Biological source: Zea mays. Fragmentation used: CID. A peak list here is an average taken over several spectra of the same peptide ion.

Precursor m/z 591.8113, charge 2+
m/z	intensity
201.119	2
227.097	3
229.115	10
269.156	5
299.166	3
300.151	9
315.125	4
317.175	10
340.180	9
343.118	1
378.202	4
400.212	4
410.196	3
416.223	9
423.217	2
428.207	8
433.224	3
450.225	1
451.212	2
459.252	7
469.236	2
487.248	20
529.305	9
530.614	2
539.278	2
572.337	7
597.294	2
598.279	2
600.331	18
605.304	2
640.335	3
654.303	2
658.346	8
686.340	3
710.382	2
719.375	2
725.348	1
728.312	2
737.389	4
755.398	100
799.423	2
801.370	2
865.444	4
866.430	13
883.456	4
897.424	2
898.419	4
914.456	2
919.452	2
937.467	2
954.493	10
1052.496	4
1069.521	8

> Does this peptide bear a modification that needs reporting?
No modifications to list.

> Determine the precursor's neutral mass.
Applying (m/z − 1.00728) × 2 yields 1181.608 Da.

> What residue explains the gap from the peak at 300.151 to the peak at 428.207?
The distance between the peaks is 128.056, which fits the residue mass of glutamine (Q), 128.059.

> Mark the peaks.
269.156 → y2 +IH
416.223 → y3 +F
529.305 → y4 +L
658.346 → y5 +E
755.398 → y6 +P
378.202 → y6++
883.456 → y7 +Q
954.493 → y8 +A
1069.521 → y9 +D
229.115 → b2 +LD
300.151 → b3 +A
428.207 → b4 +Q
654.303 → b6 +PE
914.456 → b8 +LF
640.335 → y5-H2O
737.389 → y6-H2O
865.444 → y7-H2O
866.430 → y7-NH3
433.224 → y7-H2O++
937.467 → y8-NH3
469.236 → y8-NH3++
1052.496 → y9-NH3
410.196 → b4-H2O
897.424 → b8-NH3
201.119 → a2
400.212 → a4
227.097 → internal-PE
315.125 → internal-DAQ
340.180 → internal-PEL
487.248 → internal-PELF
600.331 → internal-PELFI

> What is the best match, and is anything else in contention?
LDAQPELFIH
Confidence: 0.99